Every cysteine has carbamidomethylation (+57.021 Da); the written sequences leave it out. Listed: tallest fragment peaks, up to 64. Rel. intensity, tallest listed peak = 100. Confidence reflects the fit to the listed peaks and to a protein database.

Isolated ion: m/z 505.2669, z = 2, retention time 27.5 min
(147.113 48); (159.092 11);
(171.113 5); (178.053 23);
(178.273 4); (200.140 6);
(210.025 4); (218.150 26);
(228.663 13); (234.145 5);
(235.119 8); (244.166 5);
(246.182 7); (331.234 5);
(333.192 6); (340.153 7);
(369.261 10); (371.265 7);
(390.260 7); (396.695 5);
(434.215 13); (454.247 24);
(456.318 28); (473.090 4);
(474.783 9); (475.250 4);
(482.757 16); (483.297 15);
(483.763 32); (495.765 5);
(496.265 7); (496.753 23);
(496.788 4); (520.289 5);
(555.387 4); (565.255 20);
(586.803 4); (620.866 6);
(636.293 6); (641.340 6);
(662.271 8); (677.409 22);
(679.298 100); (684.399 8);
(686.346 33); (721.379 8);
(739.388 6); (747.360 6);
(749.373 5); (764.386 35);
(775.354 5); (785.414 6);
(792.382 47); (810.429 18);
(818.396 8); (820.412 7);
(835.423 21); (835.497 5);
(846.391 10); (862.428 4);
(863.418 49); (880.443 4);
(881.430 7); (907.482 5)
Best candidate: (+43.01)-RAYMNLAK, probability 85%; or other, probability 15%
Modified residues: carbamylation on the N-terminus
Theoretical neutral mass: 1008.5175 Da
Mass error: +1.7 ppm
Bonds covered: 6 of 7
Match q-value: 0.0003
Protein's organism: Homo sapiens
Observed mass: 1008.519 Da
Order taken from the database: R1-A2
Fragment ions:
- b5, 679.298
- b7, 863.418
- y1, 147.113
- b6, 792.382
- a6, 764.386
- y2, 218.150
- precursor-NH3++, 496.753
- a7, 835.423
- b4, 565.255
- b3, 434.215
- b7-NH3, 846.391
- b5-NH3, 662.271
- precursor-H2O++, 496.265
- b5++, 340.153
- y2-H2O, 200.140
- y6, 739.388
- b6-NH3, 775.354
- b6++, 396.695
- y3, 331.234

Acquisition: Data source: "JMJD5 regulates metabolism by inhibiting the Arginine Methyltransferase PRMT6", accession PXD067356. The study's record names Homo sapiens and Mus musculus. Enzyme: trypsin. These are HCD spectra acquired on Orbitrap Fusion Lumos.